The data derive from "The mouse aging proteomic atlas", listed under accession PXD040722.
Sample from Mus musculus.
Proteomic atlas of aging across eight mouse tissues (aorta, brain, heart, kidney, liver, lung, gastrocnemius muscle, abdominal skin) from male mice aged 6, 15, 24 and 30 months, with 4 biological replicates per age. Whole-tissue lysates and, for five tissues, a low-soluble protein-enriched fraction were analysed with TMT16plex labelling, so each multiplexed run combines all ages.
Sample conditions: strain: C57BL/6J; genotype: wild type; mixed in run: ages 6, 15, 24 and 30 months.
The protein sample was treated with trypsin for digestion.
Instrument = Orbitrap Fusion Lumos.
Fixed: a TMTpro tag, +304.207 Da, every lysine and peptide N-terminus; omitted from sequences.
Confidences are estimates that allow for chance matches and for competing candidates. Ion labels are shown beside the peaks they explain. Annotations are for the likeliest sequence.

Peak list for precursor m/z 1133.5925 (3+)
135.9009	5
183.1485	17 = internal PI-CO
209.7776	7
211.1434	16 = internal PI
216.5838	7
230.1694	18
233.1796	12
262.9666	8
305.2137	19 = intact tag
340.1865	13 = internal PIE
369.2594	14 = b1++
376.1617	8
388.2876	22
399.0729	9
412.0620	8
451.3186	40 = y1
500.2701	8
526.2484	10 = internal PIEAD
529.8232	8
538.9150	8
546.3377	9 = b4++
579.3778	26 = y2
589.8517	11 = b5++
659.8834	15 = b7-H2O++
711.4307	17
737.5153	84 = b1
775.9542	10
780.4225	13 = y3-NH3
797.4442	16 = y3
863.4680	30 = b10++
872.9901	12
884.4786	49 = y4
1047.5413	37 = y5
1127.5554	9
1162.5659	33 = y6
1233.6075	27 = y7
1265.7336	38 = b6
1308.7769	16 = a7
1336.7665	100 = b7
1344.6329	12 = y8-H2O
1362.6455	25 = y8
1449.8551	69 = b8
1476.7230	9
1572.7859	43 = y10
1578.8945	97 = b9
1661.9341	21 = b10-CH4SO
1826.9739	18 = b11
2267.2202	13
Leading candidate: KPQESSAIEM[+15.9949]TPIEADYSW[+31.9898]QK 0.90
Precursor error: +0.7 ppm
Explained intensity: 82%
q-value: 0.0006
Protein: DENN domain-containing protein 4C (Dennd4c, A6H8H2)
Location: 532-552
Protein's organism: Mus musculus